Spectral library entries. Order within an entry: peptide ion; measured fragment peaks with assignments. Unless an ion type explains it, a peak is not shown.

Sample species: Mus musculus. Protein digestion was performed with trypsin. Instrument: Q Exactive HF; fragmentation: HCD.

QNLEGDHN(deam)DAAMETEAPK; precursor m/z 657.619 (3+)
244.166	1000 y2,
674.338	377 y6,
147.113	338 y1,
805.372	325 y7,
110.072	312 H immonium,
315.204	291 y3,
129.103	273 y1-H2O,
545.297	263 y5,
651.617	254 parent-H2O^3+,
104.053	243 M immonium,
1149.448	226 b11-NH3,
226.155	203 y2-H2O,
743.811	192 y14^2+,
102.055	192 E immonium,
339.167	187 b3-NH3,
808.330	182 y15^2+,
1078.401	179 b10-NH3,
864.865	177 y16^2+,
226.083	176 b2-NH3,
1177.505	157 y11,
1007.367	152 b9-NH3,
503.695	150 b9-H2O^2+,
799.325	141 y15-H2O^2+,
101.072	137 a1,
947.448	137 y9,
130.087	136 y1-NH3,
639.272	121 b6-H2O,
225.099	120 b2-H2O,
1062.483	118 y10,
243.109	117 b2,
187.073	108 EG internal,
446.183	102 b8-H2O^2+,
876.406	101 y8,
388.671	96 b7-H2O^2+,
243.134	79 LE internal,
444.246	76 y4,
300.156	75 LEG internal,
705.275	74 b13-NH3^2+,
777.324	63 b7-NH3,
734.795	61 y14-H2O^2+,
261.090	61 ME internal
Confidence: very strong, 98%

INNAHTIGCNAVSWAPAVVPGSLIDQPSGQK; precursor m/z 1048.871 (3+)
1226.639	1000 y12,
268.166	372 PAV internal,
159.092	322 W immonium,
1592.868	250 y16,
169.097	235 AP internal,
613.820	230 y12^2+,
516.277	222 y5,
1552.728	207 b15,
1208.577	195 b12,
367.234	190 PAVV internal,
1325.708	168 y13,
767.866	127 b15-H2O^2+,
759.354	126 y7,
644.332	125 y6,
1277.612	121 b13-H2O,
627.309	115 y6-NH3,
1295.619	112 b13,
639.302	108 b13-H2O^2+,
1109.526	99 b11,
1129.593	90 y11,
872.441	86 y8,
1209.601	80 y12-NH3,
796.931	80 y16^2+,
555.265	78 b11^2+,
764.407	74 b7,
141.102	67 AP-CO internal,
1424.756	66 y14,
776.872	66 b15^2+,
663.352	65 y13^2+,
604.799	59 b12^2+,
732.360	59 b14-H2O^2+,
648.311	58 b13^2+,
651.320	56 b6,
274.119	54 SW internal,
147.113	53 y1,
1463.689	51 b14-H2O,
816.399	50 b16-H2O^2+,
1481.700	49 b14,
129.102	43 y1-H2O,
741.350	43 b14^2+,
240.134	43 APA internal,
468.282	41 PGSLI internal,
1534.708	40 b15-H2O
Confidence: very strong, 99%

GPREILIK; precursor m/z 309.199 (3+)
147.113	1000 y1,
129.102	695 y1-H2O,
130.086	638 y1-NH3,
260.197	462 y2,
440.225	334 b4,
553.309	235 b5,
102.055	228 E immonium,
373.281	191 y3,
412.231	161 a4,
127.087	143 a2,
525.313	128 a5,
187.144	72 y3^2+
Confidence: strong, 95%